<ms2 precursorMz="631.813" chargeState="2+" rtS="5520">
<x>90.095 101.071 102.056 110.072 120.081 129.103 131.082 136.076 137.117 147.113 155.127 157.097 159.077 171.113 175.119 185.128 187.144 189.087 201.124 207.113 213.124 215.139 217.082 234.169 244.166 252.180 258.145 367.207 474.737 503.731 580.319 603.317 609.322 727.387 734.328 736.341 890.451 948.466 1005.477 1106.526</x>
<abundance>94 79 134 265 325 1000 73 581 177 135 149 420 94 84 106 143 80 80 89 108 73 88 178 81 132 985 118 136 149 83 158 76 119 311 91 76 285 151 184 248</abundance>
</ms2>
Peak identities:
155.127	y1
252.180	y2
367.207	y3
580.319	y5
727.387	y6
890.451	y7
1005.477	y8
1106.526	y9
157.097	b2
258.145	b3
137.117	y1-18
234.169	y2-18
129.103	a2
189.087	internal TD-28
201.124	internal VT
217.082	internal TD
120.081	imm. F
136.076	imm. Y
Call: GVTDYFNVDPK[Label:13C(6)15N(2)] - 0.99
PTMs: a heavy SILAC label on K11
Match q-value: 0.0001
Order not shown by the fragments: G1-V2, N7-V8

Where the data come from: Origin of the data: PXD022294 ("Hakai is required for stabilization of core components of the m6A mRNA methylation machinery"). The material is from Drosophila melanogaster. Conditions of this sample: strain: S2R+; material: cells; silac mix: Hakai knockdown (heavy) vs lacZ control knockdown (light), forward. The proteins underwent trypsin digestion. The instrument was Q Exactive Plus, and the fragmentation method was HCD.